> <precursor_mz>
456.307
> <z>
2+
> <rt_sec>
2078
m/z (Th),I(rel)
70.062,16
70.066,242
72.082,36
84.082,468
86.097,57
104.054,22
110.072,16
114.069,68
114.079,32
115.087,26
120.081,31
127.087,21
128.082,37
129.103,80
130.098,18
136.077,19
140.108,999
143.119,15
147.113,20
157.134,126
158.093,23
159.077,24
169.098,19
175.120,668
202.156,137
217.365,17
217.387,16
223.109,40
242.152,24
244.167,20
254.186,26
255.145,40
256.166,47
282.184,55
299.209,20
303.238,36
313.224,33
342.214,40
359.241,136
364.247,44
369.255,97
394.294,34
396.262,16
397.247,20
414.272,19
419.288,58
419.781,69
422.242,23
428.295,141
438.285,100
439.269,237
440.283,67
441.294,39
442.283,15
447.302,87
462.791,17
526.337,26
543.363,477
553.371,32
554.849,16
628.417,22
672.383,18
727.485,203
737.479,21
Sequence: K[Propionyl]LAAIK[Propionyl]R
Probability correct: 85%
Close rivals: [Propionyl]-KLAAIK[Propionyl]R (5%)
The doubt is over which residue is modified.
Modified residues: propionylation on K1 and propionylation on K6
Elemental formula: C42H78N12O10
Calculated monoisotopic mass: 910.5964 Da
Bond coverage: 4 of 6
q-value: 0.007
Stretches of unproven order: L2-A3, A4-I5
Marked peaks, assuming the first: immonium L/I at 86.10; a1 at 157.13; y1-17 at 158.09; y1 at 175.12; int. LAA at 256.17; y2-17 at 342.21; y2 at 359.24; y6^2 at 364.25; b3 at 369.26; prec-18^2 at 447.30; y4-17 at 526.34; y4 at 543.36; b5 at 553.37; y6 at 727.49

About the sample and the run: Organism: Homo sapiens. Sample details: strain: U2OS; material: cells (histone gel bands from total extract). The sample was digested using trypsin. Measured on Q Exactive HF (HCD).